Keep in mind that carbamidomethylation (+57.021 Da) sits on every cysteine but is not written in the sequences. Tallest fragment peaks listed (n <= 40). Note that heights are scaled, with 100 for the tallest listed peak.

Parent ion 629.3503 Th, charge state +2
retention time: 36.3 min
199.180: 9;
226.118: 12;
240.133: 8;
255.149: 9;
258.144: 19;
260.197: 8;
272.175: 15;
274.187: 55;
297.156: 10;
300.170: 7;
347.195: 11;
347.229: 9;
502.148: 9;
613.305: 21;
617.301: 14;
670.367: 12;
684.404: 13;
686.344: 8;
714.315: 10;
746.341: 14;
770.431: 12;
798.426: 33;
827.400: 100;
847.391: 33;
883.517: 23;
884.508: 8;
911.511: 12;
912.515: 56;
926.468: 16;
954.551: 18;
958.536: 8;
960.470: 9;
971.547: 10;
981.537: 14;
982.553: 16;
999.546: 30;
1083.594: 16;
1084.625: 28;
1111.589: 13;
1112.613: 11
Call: WLVRDQIAEK
P(correct): 0.99
Chemical formula: C57H92N16O16 | Monoisotopic mass: 1256.6877 Da | Precursor mass error: -1.3 ppm | Protein match: Pescadillo homolog (LMXM_04_0810, E9AK64)
Marked peaks:
199.180: 9 (unassigned);
226.118: 12 (unassigned);
240.133: 8 (unassigned);
255.149: 9 (unassigned);
258.144: 19 (y2-H2O);
260.197: 8 (unassigned);
272.175: 15 (a2);
274.187: 55 (unassigned);
297.156: 10 (unassigned);
300.170: 7 (b2);
347.195: 11 (y3);
347.229: 9 (unassigned);
502.148: 9 (unassigned);
613.305: 21 (unassigned);
617.301: 14 (unassigned);
670.367: 12 (b5);
684.404: 13 (unassigned);
686.344: 8 (y6-NH3);
714.315: 10 (unassigned);
746.341: 14 (unassigned);
770.431: 12 (a6);
798.426: 33 (b6);
827.400: 100 (unassigned);
847.391: 33 (unassigned);
883.517: 23 (a7);
884.508: 8 (unassigned);
911.511: 12 (b7);
912.515: 56 (unassigned);
926.468: 16 (unassigned);
954.551: 18 (a8);
958.536: 8 (y8);
960.470: 9 (unassigned);
971.547: 10 (unassigned);
981.537: 14 (unassigned);
982.553: 16 (b8);
999.546: 30 (unassigned);
1083.594: 16 (a9);
1084.625: 28 (unassigned);
1111.589: 13 (b9);
1112.613: 11 (unassigned)
Probable second peptide in the scan: ILTRAEIDSLK (2+, m/z 629.87): 260.197: y2, 347.229: y3, 684.404: b6, 912.515: b8, 999.546: b9

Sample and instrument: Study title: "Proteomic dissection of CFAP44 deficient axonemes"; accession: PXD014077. The origin of the sample is Leishmania mexicana MHOM/GT/2001/U1103. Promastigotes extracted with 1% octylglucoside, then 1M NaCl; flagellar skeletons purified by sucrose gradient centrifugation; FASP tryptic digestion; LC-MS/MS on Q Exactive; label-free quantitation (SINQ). Proteins were proteolysed with trypsin. Instrument used: Q Exactive. Fragmentation used: HCD.